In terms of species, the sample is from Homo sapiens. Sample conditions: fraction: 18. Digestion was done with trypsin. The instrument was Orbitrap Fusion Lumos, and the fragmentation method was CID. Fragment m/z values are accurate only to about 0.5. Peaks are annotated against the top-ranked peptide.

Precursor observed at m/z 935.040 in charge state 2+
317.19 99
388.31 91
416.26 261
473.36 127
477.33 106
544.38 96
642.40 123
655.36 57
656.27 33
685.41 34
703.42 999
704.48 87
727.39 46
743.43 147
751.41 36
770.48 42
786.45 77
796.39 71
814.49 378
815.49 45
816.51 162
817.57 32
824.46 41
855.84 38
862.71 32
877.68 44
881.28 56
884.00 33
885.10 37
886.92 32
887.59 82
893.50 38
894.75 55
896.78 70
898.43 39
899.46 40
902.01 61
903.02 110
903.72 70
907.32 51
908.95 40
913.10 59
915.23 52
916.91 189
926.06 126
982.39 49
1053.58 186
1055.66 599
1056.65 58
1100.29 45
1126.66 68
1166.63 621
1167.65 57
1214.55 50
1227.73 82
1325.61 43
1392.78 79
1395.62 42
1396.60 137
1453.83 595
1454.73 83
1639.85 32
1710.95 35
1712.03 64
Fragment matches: 477.33 [y2] | 703.42 [y4] | 816.51 [y5] | 887.59 [y6] | 1055.66 [y8] | 1126.66 [y9] | 1227.73 [y10] | 1453.83 [y12] | 727.39 [y12^2] | 317.19 [b1] | 416.26 [b2] | 642.40 [b4] | 743.43 [b5] | 814.49 [b6] | 1053.58 [b9] | 1166.63 [b10] | 1392.78 [b12] | 685.41 [y4-H2O] | 796.39 [b6-H2O] | 893.50 [b7-H2O] | 388.31 [a2] | 786.45 [a6] | 926.06 [parent-H2O^2] | 704.48 [y4+i] | 815.49 [b6+i] | 817.57 [y5+i] | 1056.65 [y8+i] | 1167.65 [b10+i] | 1454.73 [y12+i]
Suggested sequence: (tmt)-SVPETAPAAIPETK(tmt) 0.99
Modifications: a TMT 6/10/11-plex tag on the N-terminus and a TMT 6/10/11-plex tag on K14
Formula: C78[13C]8H143N17[15N]2O26
Backbone bonds with an ion: 9 of 13
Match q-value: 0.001
Organism: Homo sapiens
Specificity: one end was not made by the enzyme
Order not shown by the fragments: P3-E4, P7-A8, P11-E12, T13-K14